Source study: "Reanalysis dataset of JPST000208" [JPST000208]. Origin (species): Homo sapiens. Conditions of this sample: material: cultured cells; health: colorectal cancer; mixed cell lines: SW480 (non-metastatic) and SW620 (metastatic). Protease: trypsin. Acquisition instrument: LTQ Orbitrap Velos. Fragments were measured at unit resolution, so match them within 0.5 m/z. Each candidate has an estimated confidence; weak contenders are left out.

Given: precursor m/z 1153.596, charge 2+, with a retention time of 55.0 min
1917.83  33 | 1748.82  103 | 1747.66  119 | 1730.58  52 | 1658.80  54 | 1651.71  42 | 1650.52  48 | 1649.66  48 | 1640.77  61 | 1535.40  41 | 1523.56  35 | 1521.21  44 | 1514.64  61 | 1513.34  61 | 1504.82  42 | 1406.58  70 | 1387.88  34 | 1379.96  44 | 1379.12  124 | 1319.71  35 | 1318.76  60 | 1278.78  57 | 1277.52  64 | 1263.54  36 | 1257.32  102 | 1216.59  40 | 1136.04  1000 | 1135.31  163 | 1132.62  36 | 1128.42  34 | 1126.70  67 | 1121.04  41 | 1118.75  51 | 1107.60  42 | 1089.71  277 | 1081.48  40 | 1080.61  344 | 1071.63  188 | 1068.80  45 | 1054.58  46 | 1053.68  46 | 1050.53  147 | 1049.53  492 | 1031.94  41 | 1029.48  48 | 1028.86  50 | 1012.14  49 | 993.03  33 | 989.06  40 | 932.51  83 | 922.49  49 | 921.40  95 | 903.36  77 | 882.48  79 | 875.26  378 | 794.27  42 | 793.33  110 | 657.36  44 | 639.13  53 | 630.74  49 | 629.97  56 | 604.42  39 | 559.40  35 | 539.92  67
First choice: EAELDVNEELDKKYAGLLEK
P(correct): 0.99
Modified residues: none; Calculated monoisotopic mass: 2305.1689 Da; Protein match: Platelet-activating factor acetylhydrolase IB subunit beta (PAFAH1B1, P43034); Protein's organism: Homo sapiens; Observed mass: 2305.177 Da
Peak labels:
639.13,b6-H2O
793.33,y7
794.27,y7+i
875.26,y15^2
903.36,y8-H2O
921.40,y8
922.49,y8+i
932.51,y16^2
989.06,y17^2
1012.14,b9-NH3
1049.53,y9
1050.53,y9+i
1080.61,b19^2
1257.32,b11
1277.52,y11
1406.58,y12
1649.66,y14
1650.52,y14+i
1730.58,b15-NH3
1747.66,b15
1748.82,y15
1917.83,b17